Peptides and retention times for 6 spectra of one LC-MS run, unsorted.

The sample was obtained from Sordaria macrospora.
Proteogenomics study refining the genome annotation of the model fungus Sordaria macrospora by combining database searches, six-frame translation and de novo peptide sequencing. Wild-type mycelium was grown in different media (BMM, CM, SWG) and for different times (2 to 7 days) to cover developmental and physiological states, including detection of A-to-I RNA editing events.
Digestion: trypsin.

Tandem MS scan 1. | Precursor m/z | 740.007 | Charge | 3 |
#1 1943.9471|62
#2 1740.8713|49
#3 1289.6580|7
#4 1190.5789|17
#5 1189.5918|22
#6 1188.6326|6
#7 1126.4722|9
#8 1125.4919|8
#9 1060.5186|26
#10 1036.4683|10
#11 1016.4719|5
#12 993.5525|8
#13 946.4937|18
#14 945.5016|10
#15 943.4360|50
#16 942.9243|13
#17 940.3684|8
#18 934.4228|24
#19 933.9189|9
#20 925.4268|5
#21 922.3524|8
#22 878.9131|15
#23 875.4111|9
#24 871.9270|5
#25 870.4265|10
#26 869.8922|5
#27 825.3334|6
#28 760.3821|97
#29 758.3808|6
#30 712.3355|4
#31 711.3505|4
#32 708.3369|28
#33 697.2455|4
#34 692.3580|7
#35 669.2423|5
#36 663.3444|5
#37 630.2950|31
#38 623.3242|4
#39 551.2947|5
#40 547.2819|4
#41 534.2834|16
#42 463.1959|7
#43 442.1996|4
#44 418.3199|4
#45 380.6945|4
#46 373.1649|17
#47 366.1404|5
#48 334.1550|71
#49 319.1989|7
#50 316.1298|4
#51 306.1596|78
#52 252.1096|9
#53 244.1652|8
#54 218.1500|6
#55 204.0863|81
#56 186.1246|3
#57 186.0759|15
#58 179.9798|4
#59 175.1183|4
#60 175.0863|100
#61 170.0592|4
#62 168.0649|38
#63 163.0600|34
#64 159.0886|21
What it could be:
1. FWEEEDGHKDGKPESQTAK: secure, 99%
Identified fragments:
#1 1943.9471|62 ?
#2 1740.8713|49 ?
#3 1289.6580|7 ?
#4 1190.5789|17 ?
#5 1189.5918|22 ?
#6 1188.6326|6 y11
#7 1126.4722|9 ?
#8 1125.4919|8 ?
#9 1060.5186|26 y10
#10 1036.4683|10 b18^2
#11 1016.4719|5 ?
#12 993.5525|8 ?
#13 946.4937|18 ?
#14 945.5016|10 y9
#15 943.4360|50 ?
#16 942.9243|13 y17^2
#17 940.3684|8 ?
#18 934.4228|24 y17-NH3^2
#19 933.9189|9 y17-H2O^2
#20 925.4268|5 ?
#21 922.3524|8 ?
#22 878.9131|15 ?
#23 875.4111|9 ?
#24 871.9270|5 ?
#25 870.4265|10 ?
#26 869.8922|5 y16-NH3^2
#27 825.3334|6 ?
#28 760.3821|97 y7
#29 758.3808|6 ?
#30 712.3355|4 ?
#31 711.3505|4 ?
#32 708.3369|28 ?
#33 697.2455|4 ?
#34 692.3580|7 ?
#35 669.2423|5 ?
#36 663.3444|5 y12^2
#37 630.2950|31 ?
#38 623.3242|4 ?
#39 551.2947|5 ?
#40 547.2819|4 ?
#41 534.2834|16 y5
#42 463.1959|7 b3
#43 442.1996|4 ?
#44 418.3199|4 ?
#45 380.6945|4 y7^2
#46 373.1649|17 ?
#47 366.1404|5 ?
#48 334.1550|71 b2
#49 319.1989|7 y3
#50 316.1298|4 ?
#51 306.1596|78 a2
#52 252.1096|9 ?
#53 244.1652|8 ?
#54 218.1500|6 y2
#55 204.0863|81 ?
#56 186.1246|3 ?
#57 186.0759|15 ?
#58 179.9798|4 ?
#59 175.1183|4 ?
#60 175.0863|100 ?
#61 170.0592|4 ?
#62 168.0649|38 ?
#63 163.0600|34 ?
#64 159.0886|21 ?
RT: 8.2 min

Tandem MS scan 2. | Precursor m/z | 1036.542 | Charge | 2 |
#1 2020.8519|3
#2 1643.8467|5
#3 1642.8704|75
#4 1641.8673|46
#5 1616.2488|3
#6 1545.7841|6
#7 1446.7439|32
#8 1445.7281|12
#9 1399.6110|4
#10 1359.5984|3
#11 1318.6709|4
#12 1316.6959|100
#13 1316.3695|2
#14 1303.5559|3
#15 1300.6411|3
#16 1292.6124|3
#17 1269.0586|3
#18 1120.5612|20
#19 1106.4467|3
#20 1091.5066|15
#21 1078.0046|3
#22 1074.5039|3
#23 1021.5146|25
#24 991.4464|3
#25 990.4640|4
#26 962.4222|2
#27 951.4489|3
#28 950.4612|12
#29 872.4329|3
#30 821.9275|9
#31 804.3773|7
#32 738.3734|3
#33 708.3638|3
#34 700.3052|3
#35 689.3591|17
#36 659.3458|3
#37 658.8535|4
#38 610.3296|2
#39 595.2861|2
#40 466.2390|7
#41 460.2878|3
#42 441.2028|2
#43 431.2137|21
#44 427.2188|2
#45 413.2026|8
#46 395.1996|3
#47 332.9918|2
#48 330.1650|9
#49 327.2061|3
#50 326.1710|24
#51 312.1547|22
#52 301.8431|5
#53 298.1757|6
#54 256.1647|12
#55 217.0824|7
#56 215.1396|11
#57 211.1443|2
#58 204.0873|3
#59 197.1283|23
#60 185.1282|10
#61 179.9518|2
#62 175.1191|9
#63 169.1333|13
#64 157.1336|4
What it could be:
1. DTITPVEPVVANQLEAGYR: secure, 99%
Identified fragments:
#1 2020.8519|3 ?
#2 1643.8467|5 ?
#3 1642.8704|75 y15 isotope
#4 1641.8673|46 y15
#5 1616.2488|3 ?
#6 1545.7841|6 ?
#7 1446.7439|32 ?
#8 1445.7281|12 y13
#9 1399.6110|4 ?
#10 1359.5984|3 ?
#11 1318.6709|4 ?
#12 1316.6959|100 y12
#13 1316.3695|2 ?
#14 1303.5559|3 ?
#15 1300.6411|3 ?
#16 1292.6124|3 ?
#17 1269.0586|3 ?
#18 1120.5612|20 y10
#19 1106.4467|3 ?
#20 1091.5066|15 ?
#21 1078.0046|3 ?
#22 1074.5039|3 ?
#23 1021.5146|25 y9
#24 991.4464|3 ?
#25 990.4640|4 ?
#26 962.4222|2 ?
#27 951.4489|3 ?
#28 950.4612|12 y8
#29 872.4329|3 ?
#30 821.9275|9 ?
#31 804.3773|7 ?
#32 738.3734|3 b7-H2O
#33 708.3638|3 y6
#34 700.3052|3 ?
#35 689.3591|17 ?
#36 659.3458|3 ?
#37 658.8535|4 y12^2
#38 610.3296|2 y11^2
#39 595.2861|2 y5
#40 466.2390|7 y4
#41 460.2878|3 ?
#42 441.2028|2 ?
#43 431.2137|21 b4
#44 427.2188|2 internal TPVE
#45 413.2026|8 b4-H2O
#46 395.1996|3 y3
#47 332.9918|2 ?
#48 330.1650|9 b3
#49 327.2061|3 ?
#50 326.1710|24 internal PVE
#51 312.1547|22 b3-H2O
#52 301.8431|5 ?
#53 298.1757|6 internal TPV
#54 256.1647|12 ?
#55 217.0824|7 b2
#56 215.1396|11 internal TI
#57 211.1443|2 ?
#58 204.0873|3 ?
#59 197.1283|23 internal PV
#60 185.1282|10 ?
#61 179.9518|2 ?
#62 175.1191|9 y1
#63 169.1333|13 internal PV-CO
#64 157.1336|4 ?
RT: 71.7 min

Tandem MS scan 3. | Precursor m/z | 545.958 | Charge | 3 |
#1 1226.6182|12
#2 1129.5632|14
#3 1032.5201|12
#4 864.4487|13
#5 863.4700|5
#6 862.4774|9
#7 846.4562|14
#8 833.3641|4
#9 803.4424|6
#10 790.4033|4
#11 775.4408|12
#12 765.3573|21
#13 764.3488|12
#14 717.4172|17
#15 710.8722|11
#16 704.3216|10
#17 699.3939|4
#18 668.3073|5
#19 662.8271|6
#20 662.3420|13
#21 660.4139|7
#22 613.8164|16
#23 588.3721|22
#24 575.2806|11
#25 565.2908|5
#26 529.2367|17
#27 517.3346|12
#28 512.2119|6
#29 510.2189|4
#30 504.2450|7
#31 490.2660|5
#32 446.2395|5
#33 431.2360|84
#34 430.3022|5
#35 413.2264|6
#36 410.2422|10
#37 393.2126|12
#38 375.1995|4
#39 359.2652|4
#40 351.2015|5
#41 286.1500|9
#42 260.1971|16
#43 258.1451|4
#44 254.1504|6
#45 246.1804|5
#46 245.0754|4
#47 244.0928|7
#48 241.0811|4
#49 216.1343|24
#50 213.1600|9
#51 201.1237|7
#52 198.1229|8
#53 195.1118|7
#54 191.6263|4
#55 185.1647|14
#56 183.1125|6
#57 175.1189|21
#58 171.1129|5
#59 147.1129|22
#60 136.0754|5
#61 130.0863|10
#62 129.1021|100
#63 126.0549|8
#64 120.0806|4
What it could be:
1. SKPPPPGEEEASAVLK: secure, 99%
Identified fragments:
#1 1226.6182|12 y12
#2 1129.5632|14 ?
#3 1032.5201|12 y10
#4 864.4487|13 ?
#5 863.4700|5 ?
#6 862.4774|9 ?
#7 846.4562|14 y8
#8 833.3641|4 ?
#9 803.4424|6 ?
#10 790.4033|4 b8
#11 775.4408|12 ?
#12 765.3573|21 ?
#13 764.3488|12 ?
#14 717.4172|17 y7
#15 710.8722|11 y14^2
#16 704.3216|10 ?
#17 699.3939|4 ?
#18 668.3073|5 ?
#19 662.8271|6 ?
#20 662.3420|13 y13^2
#21 660.4139|7 ?
#22 613.8164|16 y12^2
#23 588.3721|22 y6
#24 575.2806|11 internal PPPPGE
#25 565.2908|5 y11^2
#26 529.2367|17 ?
#27 517.3346|12 y5
#28 512.2119|6 ?
#29 510.2189|4 internal PPGEE
#30 504.2450|7 ?
#31 490.2660|5 b5-NH3
#32 446.2395|5 internal PPPPG
#33 431.2360|84 ?
#34 430.3022|5 y4
#35 413.2264|6 ?
#36 410.2422|10 b4
#37 393.2126|12 b4-NH3
#38 375.1995|4 ?
#39 359.2652|4 y3
#40 351.2015|5 ?
#41 286.1500|9 ?
#42 260.1971|16 y2
#43 258.1451|4 internal SAV
#44 254.1504|6 b5^2
#45 246.1804|5 ?
#46 245.0754|4 ?
#47 244.0928|7 ?
#48 241.0811|4 ?
#49 216.1343|24 b2
#50 213.1600|9 ?
#51 201.1237|7 ?
#52 198.1229|8 b2-H2O
#53 195.1118|7 ?
#54 191.6263|4 ?
#55 185.1647|14 ?
#56 183.1125|6 ?
#57 175.1189|21 ?
#58 171.1129|5 ?
#59 147.1129|22 y1
#60 136.0754|5 ?
#61 130.0863|10 y1-NH3
#62 129.1021|100 y1-H2O
#63 126.0549|8 ?
#64 120.0806|4 ?
RT: 27.1 min

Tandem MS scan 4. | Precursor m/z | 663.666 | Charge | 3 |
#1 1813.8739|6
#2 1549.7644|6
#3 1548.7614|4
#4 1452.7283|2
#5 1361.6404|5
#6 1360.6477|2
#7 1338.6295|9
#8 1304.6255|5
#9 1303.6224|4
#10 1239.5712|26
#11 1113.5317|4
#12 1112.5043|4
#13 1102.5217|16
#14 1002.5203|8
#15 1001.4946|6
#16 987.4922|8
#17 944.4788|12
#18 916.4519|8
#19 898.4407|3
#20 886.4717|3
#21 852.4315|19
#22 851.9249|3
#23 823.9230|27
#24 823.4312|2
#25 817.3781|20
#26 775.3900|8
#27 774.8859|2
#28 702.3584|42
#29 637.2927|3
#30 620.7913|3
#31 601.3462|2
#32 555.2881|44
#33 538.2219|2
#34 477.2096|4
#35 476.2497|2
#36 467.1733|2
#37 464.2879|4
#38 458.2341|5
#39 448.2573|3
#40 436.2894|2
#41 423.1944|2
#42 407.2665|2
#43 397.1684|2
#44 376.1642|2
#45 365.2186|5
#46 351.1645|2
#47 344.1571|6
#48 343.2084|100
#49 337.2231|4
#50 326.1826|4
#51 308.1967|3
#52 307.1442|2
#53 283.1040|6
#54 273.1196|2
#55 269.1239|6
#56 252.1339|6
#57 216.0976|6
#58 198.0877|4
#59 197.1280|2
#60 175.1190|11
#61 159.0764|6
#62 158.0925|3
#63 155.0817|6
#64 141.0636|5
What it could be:
1. ASQGPPIVHDAVDFPDPAR: secure, 99%
Identified fragments:
#1 1813.8739|6 y17-NH3
#2 1549.7644|6 y14 isotope
#3 1548.7614|4 y14
#4 1452.7283|2 ?
#5 1361.6404|5 ?
#6 1360.6477|2 ?
#7 1338.6295|9 y12
#8 1304.6255|5 ?
#9 1303.6224|4 ?
#10 1239.5712|26 y11
#11 1113.5317|4 ?
#12 1112.5043|4 ?
#13 1102.5217|16 y10
#14 1002.5203|8 b10
#15 1001.4946|6 ?
#16 987.4922|8 y9
#17 944.4788|12 ?
#18 916.4519|8 y8
#19 898.4407|3 y8-H2O
#20 886.4717|3 ?
#21 852.4315|19 ?
#22 851.9249|3 y16^2
#23 823.9230|27 ?
#24 823.4312|2 y15^2
#25 817.3781|20 y7
#26 775.3900|8 ?
#27 774.8859|2 y14^2
#28 702.3584|42 y6
#29 637.2927|3 ?
#30 620.7913|3 ?
#31 601.3462|2 ?
#32 555.2881|44 y5
#33 538.2219|2 ?
#34 477.2096|4 ?
#35 476.2497|2 ?
#36 467.1733|2 ?
#37 464.2879|4 ?
#38 458.2341|5 y4
#39 448.2573|3 ?
#40 436.2894|2 ?
#41 423.1944|2 b5-H2O
#42 407.2665|2 internal PPIV
#43 397.1684|2 ?
#44 376.1642|2 ?
#45 365.2186|5 internal GPPI
#46 351.1645|2 ?
#47 344.1571|6 b4
#48 343.2084|100 y3
#49 337.2231|4 ?
#50 326.1826|4 y3-NH3
#51 308.1967|3 internal PPI
#52 307.1442|2 ?
#53 283.1040|6 ?
#54 273.1196|2 internal SQG
#55 269.1239|6 b3-H2O
#56 252.1339|6 internal GPP
#57 216.0976|6 internal SQ
#58 198.0877|4 internal SQ-H2O
#59 197.1280|2 ?
#60 175.1190|11 y1
#61 159.0764|6 b2
#62 158.0925|3 y1-NH3
#63 155.0817|6 internal GP
#64 141.0636|5 b2-H2O
RT: 52.4 min

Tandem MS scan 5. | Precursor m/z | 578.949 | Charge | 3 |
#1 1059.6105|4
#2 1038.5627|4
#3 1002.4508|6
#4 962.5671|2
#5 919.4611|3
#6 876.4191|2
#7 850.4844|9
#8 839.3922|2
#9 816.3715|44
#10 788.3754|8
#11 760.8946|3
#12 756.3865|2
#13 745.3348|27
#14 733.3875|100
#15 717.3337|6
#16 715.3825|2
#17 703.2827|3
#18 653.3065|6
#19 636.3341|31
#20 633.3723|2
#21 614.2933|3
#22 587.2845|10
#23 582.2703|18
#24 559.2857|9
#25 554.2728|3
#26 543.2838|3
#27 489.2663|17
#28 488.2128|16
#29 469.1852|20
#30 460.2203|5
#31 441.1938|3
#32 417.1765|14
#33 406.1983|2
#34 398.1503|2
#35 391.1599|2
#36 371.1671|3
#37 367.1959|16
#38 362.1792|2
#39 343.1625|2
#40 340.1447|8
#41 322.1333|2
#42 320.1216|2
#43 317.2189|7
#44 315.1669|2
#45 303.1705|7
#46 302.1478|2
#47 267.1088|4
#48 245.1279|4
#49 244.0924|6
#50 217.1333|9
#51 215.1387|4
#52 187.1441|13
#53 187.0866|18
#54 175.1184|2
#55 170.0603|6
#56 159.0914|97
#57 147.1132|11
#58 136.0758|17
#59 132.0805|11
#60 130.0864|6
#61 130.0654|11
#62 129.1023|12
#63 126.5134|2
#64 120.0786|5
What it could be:
1. AMHELYAWPFGDAVK: secure, 99%
Identified fragments:
#1 1059.6105|4 ?
#2 1038.5627|4 ?
#3 1002.4508|6 b8
#4 962.5671|2 ?
#5 919.4611|3 y8
#6 876.4191|2 ?
#7 850.4844|9 ?
#8 839.3922|2 ?
#9 816.3715|44 b7
#10 788.3754|8 a7
#11 760.8946|3 ?
#12 756.3865|2 ?
#13 745.3348|27 b6
#14 733.3875|100 y7
#15 717.3337|6 a6
#16 715.3825|2 y7-H2O
#17 703.2827|3 ?
#18 653.3065|6 ?
#19 636.3341|31 y6
#20 633.3723|2 ?
#21 614.2933|3 ?
#22 587.2845|10 internal PFGDAV
#23 582.2703|18 b5
#24 559.2857|9 ?
#25 554.2728|3 a5
#26 543.2838|3 ?
#27 489.2663|17 y5
#28 488.2128|16 internal PFGDA
#29 469.1852|20 b4
#30 460.2203|5 ?
#31 441.1938|3 a4
#32 417.1765|14 internal PFGD
#33 406.1983|2 internal ELY
#34 398.1503|2 internal MHE
#35 391.1599|2 internal FGDA
#36 371.1671|3 ?
#37 367.1959|16 y7^2
#38 362.1792|2 ?
#39 343.1625|2 internal GDAV
#40 340.1447|8 b3
#41 322.1333|2 b3-H2O
#42 320.1216|2 internal FGD
#43 317.2189|7 y3
#44 315.1669|2 ?
#45 303.1705|7 ?
#46 302.1478|2 internal PFG
#47 267.1088|4 internal HE
#48 245.1279|4 internal PF
#49 244.0924|6 internal GDA
#50 217.1333|9 internal PF-CO
#51 215.1387|4 ?
#52 187.1441|13 ?
#53 187.0866|18 ?
#54 175.1184|2 ?
#55 170.0603|6 ?
#56 159.0914|97 imm. W
#57 147.1132|11 y1
#58 136.0758|17 imm. Y
#59 132.0805|11 ?
#60 130.0864|6 y1-NH3
#61 130.0654|11 ?
#62 129.1023|12 y1-H2O
#63 126.5134|2 ?
#64 120.0786|5 imm. F
RT: 65.2 min

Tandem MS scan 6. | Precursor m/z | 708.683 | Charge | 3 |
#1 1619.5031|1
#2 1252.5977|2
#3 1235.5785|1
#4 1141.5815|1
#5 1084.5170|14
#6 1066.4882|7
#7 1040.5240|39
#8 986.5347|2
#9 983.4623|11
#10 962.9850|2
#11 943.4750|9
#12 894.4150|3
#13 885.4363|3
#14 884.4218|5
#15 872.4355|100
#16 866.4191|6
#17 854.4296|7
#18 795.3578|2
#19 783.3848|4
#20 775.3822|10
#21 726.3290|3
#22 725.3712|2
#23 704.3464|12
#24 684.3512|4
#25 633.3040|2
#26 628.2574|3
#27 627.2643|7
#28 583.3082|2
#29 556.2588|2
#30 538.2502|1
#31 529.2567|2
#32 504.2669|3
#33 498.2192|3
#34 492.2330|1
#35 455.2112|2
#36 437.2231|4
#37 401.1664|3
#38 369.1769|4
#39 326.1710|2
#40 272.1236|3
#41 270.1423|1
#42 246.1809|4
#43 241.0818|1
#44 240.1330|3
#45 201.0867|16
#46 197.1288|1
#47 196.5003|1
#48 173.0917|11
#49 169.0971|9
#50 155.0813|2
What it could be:
1. AEAEKPVEETPAPAAEEEVK: secure, 99%
Identified fragments:
#1 1619.5031|1 ?
#2 1252.5977|2 b12
#3 1235.5785|1 b12-NH3
#4 1141.5815|1 y11
#5 1084.5170|14 b10
#6 1066.4882|7 b10-H2O
#7 1040.5240|39 y10
#8 986.5347|2 ?
#9 983.4623|11 b9
#10 962.9850|2 ?
#11 943.4750|9 y9
#12 894.4150|3 ?
#13 885.4363|3 ?
#14 884.4218|5 ?
#15 872.4355|100 y8
#16 866.4191|6 b17-H2O^2
#17 854.4296|7 b8
#18 795.3578|2 ?
#19 783.3848|4 ?
#20 775.3822|10 y7
#21 726.3290|3 ?
#22 725.3712|2 b7
#23 704.3464|12 y6
#24 684.3512|4 ?
#25 633.3040|2 y5
#26 628.2574|3 ?
#27 627.2643|7 internal PAAEEE
#28 583.3082|2 ?
#29 556.2588|2 internal PVEET
#30 538.2502|1 ?
#31 529.2567|2 b5
#32 504.2669|3 y4
#33 498.2192|3 internal PAAEE
#34 492.2330|1 b9^2
#35 455.2112|2 internal PVEE
#36 437.2231|4 ?
#37 401.1664|3 b4
#38 369.1769|4 internal PAAE
#39 326.1710|2 internal PVE
#40 272.1236|3 b3
#41 270.1423|1 internal TPA
#42 246.1809|4 y2
#43 241.0818|1 ?
#44 240.1330|3 internal APA
#45 201.0867|16 b2
#46 197.1288|1 internal PV
#47 196.5003|1 ?
#48 173.0917|11 a2
#49 169.0971|9 internal PA
#50 155.0813|2 ?
RT: 25.5 min